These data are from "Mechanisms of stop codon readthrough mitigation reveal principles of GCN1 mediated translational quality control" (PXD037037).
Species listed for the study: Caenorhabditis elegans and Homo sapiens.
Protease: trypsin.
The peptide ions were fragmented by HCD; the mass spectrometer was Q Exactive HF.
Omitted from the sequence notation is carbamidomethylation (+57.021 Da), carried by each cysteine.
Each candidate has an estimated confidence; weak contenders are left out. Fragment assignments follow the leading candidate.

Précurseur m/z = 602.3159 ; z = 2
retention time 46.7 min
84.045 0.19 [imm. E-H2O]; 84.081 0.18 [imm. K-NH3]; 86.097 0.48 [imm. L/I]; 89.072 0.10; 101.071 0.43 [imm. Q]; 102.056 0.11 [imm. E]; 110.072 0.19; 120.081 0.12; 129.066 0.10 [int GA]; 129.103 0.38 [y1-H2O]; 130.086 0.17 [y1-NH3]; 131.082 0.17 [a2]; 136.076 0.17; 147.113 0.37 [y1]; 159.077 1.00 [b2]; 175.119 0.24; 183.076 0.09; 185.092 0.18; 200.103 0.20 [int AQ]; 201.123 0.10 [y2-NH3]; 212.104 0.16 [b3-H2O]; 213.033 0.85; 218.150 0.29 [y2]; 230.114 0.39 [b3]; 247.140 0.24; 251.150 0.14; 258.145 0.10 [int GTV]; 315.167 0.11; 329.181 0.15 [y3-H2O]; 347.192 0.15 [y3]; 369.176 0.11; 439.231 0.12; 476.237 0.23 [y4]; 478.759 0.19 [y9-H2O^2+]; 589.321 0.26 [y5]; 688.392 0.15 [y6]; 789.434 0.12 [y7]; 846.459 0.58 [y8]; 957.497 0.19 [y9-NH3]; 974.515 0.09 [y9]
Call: TGAQGTVLEEAK (prob. 99%)
Modifications: none
Molecular formula: C50H86N14O20
Monoisotopic mass: 1202.6143 Da
Precursor error: +2.5 ppm
Intensity explained: 72%
Backbone bonds with an ion: 10 of 11
Source protein: Kinesin heavy chain (unc-116, P34540)
Observed mass: 1202.617 Da
Order not shown by the fragments: T1-G2